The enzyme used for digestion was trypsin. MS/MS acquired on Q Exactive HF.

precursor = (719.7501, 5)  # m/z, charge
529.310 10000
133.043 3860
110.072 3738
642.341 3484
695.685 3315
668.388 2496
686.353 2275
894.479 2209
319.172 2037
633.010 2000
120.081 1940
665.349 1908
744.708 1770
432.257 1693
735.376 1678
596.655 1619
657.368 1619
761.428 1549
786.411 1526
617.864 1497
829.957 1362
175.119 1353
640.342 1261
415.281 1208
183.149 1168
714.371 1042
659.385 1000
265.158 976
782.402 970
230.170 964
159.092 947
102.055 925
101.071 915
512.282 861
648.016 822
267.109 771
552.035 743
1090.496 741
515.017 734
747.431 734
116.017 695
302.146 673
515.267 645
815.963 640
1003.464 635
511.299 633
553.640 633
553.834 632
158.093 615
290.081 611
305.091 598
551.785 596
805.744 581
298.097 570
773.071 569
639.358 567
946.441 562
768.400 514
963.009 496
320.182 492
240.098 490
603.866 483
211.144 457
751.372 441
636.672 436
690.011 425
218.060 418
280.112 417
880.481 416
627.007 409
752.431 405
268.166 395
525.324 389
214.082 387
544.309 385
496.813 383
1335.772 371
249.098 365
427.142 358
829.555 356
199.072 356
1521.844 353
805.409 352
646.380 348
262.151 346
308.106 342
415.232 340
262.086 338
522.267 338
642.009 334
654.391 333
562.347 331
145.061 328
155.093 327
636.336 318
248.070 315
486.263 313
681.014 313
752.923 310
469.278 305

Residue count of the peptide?
A total of 26 residues.

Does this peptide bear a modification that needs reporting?
Yes, record a TMT 6/10/11-plex tag on the N-terminus, a TMT 6/10/11-plex tag on K1, carbamidomethylation on C13, carbamidomethylation on C16 and carbamidomethylation on C19.

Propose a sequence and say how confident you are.
[TMT6plex]-K[TMT6plex]LEYGGQTWHEHC[Carbamidomethyl]FLC[Carbamidomethyl]SGC[Carbamidomethyl]EQPLGSR (99%)

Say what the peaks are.
| m/z | ion |
|---|---|
| 175.119 | y1 |
| 262.151 | y2 |
| 319.172 | y3 |
| 432.257 | y4 |
| 529.310 | y5 |
| 265.158 | y5^2+ |
| 657.368 | y6 |
| 786.411 | y7 |
| 946.441 | y8 |
| 1003.464 | y9 |
| 1090.496 | y10 |
| 829.555 | b3 |
| 415.281 | b3^2+ |
| 496.813 | b4^2+ |
| 525.324 | b5^2+ |
| 553.834 | b6^2+ |
| 617.864 | b7^2+ |
| 1335.772 | b8 |
| 668.388 | b8^2+ |
| 1521.844 | b9 |
| 761.428 | b9^2+ |
| 829.957 | b10^2+ |
| 553.640 | b10^3+ |
| 894.479 | b11^2+ |
| 596.655 | b11^3+ |
| 963.009 | b12^2+ |
| 642.341 | b12^3+ |
| 695.685 | b13^3+ |
| 744.708 | b14^3+ |
| 782.402 | b15^3+ |
| 158.093 | y1-NH3 |
| 302.146 | y3-NH3 |
| 415.232 | y4-NH3 |
| 511.299 | y5-H2O |
| 512.282 | y5-NH3 |
| 639.358 | y6-H2O |
| 640.342 | y6-NH3 |
| 320.182 | y6-H2O^2+ |
| 768.400 | y7-H2O |
| 659.385 | b8-H2O^2+ |
| 145.061 | int SG |
| 183.149 | int PL-CO |
| 211.144 | int PL |
| 218.060 | int GC[Carbamidomethyl] |
| 248.070 | int C[Carbamidomethyl]S |
| 249.098 | int HE-H2O |
| 262.086 | int C[Carbamidomethyl]E-CO |
| 267.109 | int HE |
| 268.166 | int PLG |
| 280.112 | int C[Carbamidomethyl]F-CO |
| 290.081 | int C[Carbamidomethyl]E |
| 298.097 | int HC[Carbamidomethyl] |
| 305.091 | int C[Carbamidomethyl]SG |
| 308.106 | int C[Carbamidomethyl]F |
| 427.142 | int EHC[Carbamidomethyl] |
| 101.071 | imm(Q) |
| 102.055 | imm(E) |
| 110.072 | imm(H) |
| 120.081 | imm(F) |
| 133.043 | imm(C(cam)) |
| 159.092 | imm(W) |
| 230.170 | whole tag |